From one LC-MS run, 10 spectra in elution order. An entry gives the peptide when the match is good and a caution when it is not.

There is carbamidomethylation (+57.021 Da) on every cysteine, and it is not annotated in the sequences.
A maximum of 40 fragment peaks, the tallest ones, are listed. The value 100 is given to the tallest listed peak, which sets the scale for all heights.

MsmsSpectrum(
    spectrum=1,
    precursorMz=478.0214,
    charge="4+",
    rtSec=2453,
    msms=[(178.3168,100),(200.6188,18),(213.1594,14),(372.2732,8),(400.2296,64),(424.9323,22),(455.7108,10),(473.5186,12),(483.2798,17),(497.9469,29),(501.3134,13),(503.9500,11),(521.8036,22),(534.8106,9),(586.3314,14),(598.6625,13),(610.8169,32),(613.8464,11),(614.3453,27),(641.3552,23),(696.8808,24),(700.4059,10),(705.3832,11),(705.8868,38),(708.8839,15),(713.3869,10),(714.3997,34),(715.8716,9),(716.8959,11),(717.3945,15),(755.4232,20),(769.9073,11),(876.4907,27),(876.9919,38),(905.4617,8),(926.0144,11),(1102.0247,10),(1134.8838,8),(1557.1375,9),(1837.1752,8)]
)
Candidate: VRVEQAVDKQGISVPQR [50%]; else VRVEQAVDKQGLSVPQR [50%]
The sequence fits with Ile and with Leu.
Assigned peaks for the first candidate:
y(3)²⁺	200.6188
c(3)	372.2732
y(3)	400.2296
parent-H2O⁴⁺	473.5186
z(4)	483.2798
c(4)	501.3134
b(14)³⁺	503.9500
c(9)²⁺	521.8036
y(5)	586.3314
z(16)³⁺	598.6625
y(11)²⁺	613.8464
c(11)²⁺	614.3453
z(12)²⁺	641.3552
b(13)-H2O²⁺	696.8808
c(6)	700.4059
z(13)²⁺	705.3832
b(13)²⁺	705.8868
y(13)²⁺	713.3869
c(13)²⁺	714.3997
b(14)²⁺	755.4232
z(14)²⁺	769.9073
c(16)²⁺	876.4907
c(16)²⁺ iso1	876.9919

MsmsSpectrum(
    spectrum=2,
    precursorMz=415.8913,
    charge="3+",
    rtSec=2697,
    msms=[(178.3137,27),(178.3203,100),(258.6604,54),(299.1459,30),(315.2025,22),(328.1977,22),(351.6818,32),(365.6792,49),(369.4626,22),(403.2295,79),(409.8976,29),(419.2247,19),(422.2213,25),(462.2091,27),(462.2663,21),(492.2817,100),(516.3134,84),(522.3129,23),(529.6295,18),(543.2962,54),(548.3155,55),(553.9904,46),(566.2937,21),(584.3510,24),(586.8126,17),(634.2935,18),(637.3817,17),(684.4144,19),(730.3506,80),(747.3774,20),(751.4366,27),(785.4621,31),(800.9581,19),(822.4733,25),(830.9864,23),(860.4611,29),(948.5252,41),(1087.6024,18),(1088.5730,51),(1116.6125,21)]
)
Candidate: GSHYTALIEVR [99%]
Assigned peaks:
y(4)²⁺	258.6604
c(3)	299.1459
y(5)²⁺	315.2025
b(7)²⁺	365.6792
y(3)	403.2295
b(8)²⁺	422.2213
c(4)	462.2091
y(4)	516.3134
z(9)²⁺	543.2962
z(10)²⁺	586.8126
c(6)	634.2935
z(6)	684.4144
b(7)	730.3506
c(7)	747.3774
z(7)	785.4621
c(8)	860.4611
z(8)	948.5252
c(10)	1088.5730

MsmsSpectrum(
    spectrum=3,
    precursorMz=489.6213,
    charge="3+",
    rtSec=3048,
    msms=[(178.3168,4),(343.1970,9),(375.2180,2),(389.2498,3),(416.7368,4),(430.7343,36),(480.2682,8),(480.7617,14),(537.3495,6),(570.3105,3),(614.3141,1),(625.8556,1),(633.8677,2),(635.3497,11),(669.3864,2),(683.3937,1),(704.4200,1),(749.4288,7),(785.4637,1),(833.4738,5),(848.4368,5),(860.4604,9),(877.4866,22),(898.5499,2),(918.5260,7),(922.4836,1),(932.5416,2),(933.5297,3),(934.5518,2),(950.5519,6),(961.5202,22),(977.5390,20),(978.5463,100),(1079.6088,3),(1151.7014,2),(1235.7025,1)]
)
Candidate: KSGVLPWLRPDAK [90%]
Assigned peaks:
c(4)	389.2498
z(5)	570.3105
c(11)²⁺	633.8677
c(12)²⁺	669.3864
z(6)	683.3937
c(7)	785.4637
c(8)	898.5499
z(9)	1079.6088
c(10)	1151.7014
z(11)	1235.7025
Further peaks fit a co-eluting peptide: ILHVGDPQV [z=2] - y(3) 343.1970, y(6) 614.3141, b(6) 635.3497, b(8) 860.4604

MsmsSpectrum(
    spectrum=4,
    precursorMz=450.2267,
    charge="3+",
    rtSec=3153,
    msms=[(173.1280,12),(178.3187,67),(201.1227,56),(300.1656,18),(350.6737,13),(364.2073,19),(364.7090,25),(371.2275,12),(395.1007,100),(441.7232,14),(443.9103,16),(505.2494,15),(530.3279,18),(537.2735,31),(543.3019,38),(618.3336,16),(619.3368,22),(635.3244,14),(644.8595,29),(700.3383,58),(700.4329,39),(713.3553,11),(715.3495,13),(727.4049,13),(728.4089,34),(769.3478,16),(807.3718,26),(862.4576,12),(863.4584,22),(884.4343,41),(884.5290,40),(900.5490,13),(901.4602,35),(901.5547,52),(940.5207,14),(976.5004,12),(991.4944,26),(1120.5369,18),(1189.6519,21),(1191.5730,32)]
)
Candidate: FQLHDGYIEAR [99%]
Assigned peaks:
y(9)²⁺	537.2735
c(4)	543.3019
z(5)	635.3244
c(6)	715.3495
z(7)	807.3718
c(8)	991.4944
c(9)	1120.5369
c(10)	1191.5730

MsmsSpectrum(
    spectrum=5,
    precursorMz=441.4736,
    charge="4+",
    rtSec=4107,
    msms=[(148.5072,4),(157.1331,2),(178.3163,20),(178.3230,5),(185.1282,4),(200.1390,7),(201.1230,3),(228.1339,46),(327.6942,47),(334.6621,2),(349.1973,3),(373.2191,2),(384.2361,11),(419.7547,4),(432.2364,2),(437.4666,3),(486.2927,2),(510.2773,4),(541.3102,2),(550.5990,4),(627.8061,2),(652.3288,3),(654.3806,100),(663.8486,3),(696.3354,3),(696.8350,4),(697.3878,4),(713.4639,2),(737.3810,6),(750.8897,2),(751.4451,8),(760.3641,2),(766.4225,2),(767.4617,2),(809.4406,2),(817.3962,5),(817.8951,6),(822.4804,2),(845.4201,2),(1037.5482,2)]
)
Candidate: LNQHIWDLEHLGCK [50%]; else LNQHLWDLEHLGCK [50%]
The sequence fits with Ile and with Leu.
Assigned peaks for the first candidate:
a(2)	200.1390
b(2)	228.1339
c(3)	373.2191
c(4)	510.2773
y(13)³⁺	550.5990
z(10)²⁺	627.8061
c(10)²⁺	652.3288
z(11)²⁺	696.3354
z(11)²⁺ iso1	696.8350
c(12)²⁺	737.3810
z(12)²⁺	760.3641
c(6)	809.4406
c(13)²⁺	817.3962
c(13)²⁺ iso1	817.8951
c(8)	1037.5482

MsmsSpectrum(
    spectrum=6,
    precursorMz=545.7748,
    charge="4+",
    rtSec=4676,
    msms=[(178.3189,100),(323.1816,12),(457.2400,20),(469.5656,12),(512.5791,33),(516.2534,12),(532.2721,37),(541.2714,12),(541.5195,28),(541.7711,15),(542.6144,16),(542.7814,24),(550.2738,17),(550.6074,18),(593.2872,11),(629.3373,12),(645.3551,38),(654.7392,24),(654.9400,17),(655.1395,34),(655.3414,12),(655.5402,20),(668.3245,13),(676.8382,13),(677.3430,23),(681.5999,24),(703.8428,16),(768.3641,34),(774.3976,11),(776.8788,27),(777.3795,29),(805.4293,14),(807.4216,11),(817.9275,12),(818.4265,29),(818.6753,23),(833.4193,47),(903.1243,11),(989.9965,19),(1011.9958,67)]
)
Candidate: EGLTHHISAQFNAELEEVR [90%]
Assigned peaks:
y(5)²⁺	323.1816
b(13)³⁺	469.5656
b(14)³⁺	512.5791
z(4)	516.2534
y(4)	532.2721
parent-H2O⁴⁺	541.2714
parent-NH3⁴⁺	541.5195
parent-NH3⁴⁺ iso1	541.7711
b(15)³⁺	550.2738
b(15)³⁺ iso1	550.6074
b(16)³⁺	593.2872
z(5)	629.3373
y(5)	645.3551
b(12)²⁺	668.3245
c(12)²⁺	676.8382
b(13)²⁺	703.8428
b(14)²⁺	768.3641
y(6)	774.3976
c(14)²⁺	776.8788
c(14)²⁺ iso1	777.3795
c(7)	805.4293
c(15)²⁺	833.4193
c(18)²⁺	1011.9958

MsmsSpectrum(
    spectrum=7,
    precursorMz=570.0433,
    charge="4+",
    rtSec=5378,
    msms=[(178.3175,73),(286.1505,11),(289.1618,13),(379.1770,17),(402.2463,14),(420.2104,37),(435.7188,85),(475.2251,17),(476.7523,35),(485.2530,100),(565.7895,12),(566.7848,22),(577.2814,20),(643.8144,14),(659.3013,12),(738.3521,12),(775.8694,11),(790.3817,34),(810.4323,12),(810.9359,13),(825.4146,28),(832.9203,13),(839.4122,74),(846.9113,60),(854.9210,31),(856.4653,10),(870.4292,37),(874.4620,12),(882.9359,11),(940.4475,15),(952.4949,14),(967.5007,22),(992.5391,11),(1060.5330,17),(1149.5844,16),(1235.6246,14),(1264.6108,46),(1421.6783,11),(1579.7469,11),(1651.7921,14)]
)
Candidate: VKPGDLTTYEALADKQWEGR [90%]
Assigned peaks:
parent-NH3⁴⁺	565.7895
z(11)²⁺	643.8144
z(5)	659.3013
z(13)²⁺	775.8694
c(15)²⁺	810.4323
c(15)²⁺ iso1	810.9359
c(16)²⁺	874.4620
z(15)²⁺	882.9359
z(16)²⁺	940.4475
c(17)²⁺	967.5007
c(9)	992.5391
c(19)²⁺	1060.5330
z(14)	1651.7921
Further peaks fit a co-eluting peptide: DRGEDALIVYDDLSK [z=3] - y(5) 577.2814, y(7) 839.4122, b(8) 870.4292, y(8) 952.4949

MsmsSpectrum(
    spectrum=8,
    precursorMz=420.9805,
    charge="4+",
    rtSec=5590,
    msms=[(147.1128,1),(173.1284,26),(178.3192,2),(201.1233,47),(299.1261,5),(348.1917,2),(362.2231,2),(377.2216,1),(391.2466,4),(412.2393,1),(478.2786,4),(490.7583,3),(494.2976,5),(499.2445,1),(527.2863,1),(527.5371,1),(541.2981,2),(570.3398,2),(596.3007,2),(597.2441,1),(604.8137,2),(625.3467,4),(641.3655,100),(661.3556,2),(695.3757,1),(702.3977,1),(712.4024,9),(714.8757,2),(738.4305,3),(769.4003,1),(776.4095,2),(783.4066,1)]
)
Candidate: VHNMDPLRDLLMVK [90%]
Assigned peaks:
y(1)	147.1128
b(5)²⁺	299.1261
y(9)³⁺	362.2231
y(3)	377.2216
c(8)²⁺	490.7583
c(4)	499.2445
b(10)²⁺	596.3007
b(5)	597.2441
c(10)²⁺	604.8137
c(11)²⁺	661.3556
z(6)	702.3977
z(12)²⁺	714.8757
c(13)²⁺	776.4095
z(13)²⁺	783.4066
Further peaks fit a co-eluting peptide: SLFSFLK [z=2] - b(2) 201.1233, b(3) 348.1917, y(4) 494.2976, y(5) 641.3655, b(6) 695.3757

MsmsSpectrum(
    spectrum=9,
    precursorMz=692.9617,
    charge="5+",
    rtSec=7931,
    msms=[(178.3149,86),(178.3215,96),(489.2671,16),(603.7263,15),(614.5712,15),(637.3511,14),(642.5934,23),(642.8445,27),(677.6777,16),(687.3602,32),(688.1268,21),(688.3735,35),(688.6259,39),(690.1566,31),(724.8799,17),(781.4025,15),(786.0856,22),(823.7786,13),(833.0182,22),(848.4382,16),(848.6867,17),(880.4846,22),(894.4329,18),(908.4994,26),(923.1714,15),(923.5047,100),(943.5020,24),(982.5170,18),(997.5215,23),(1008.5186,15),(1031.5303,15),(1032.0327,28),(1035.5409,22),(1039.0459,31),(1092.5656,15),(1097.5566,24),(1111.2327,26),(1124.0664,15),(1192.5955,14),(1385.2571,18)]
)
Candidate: not identified

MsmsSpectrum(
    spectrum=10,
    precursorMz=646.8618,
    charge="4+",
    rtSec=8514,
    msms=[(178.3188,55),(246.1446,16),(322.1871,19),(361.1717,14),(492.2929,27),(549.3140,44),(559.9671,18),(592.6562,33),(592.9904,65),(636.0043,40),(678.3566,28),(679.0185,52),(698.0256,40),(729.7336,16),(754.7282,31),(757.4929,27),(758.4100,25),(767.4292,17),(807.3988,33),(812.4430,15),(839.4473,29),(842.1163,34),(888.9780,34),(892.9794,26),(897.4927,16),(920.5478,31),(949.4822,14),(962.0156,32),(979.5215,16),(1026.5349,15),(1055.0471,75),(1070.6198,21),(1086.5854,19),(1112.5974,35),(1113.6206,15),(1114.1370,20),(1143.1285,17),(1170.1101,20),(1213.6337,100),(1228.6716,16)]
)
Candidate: NGLITLKDPTNILSTIKDITGNDK [90%]
Assigned peaks:
z(3)+H	361.1717
y(20)³⁺	729.7336
c(7)	757.4929
z(14)²⁺	758.4100
y(21)³⁺	767.4292
c(17)²⁺	920.5478
c(10)	1070.6198
y(10)-H2O	1086.5854
Further peaks fit a co-eluting peptide: LDDKVVHSADLIALDAVEEGGIFR [z=4] - y(2) 322.1871, y(4) 492.2929, y(5) 549.3140, y(6) 678.3566, y(7) 807.3988

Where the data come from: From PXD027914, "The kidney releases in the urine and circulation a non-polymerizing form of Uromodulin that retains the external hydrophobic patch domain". Proteolysis: trypsin. The technique used to fragment the peptides was EThcD.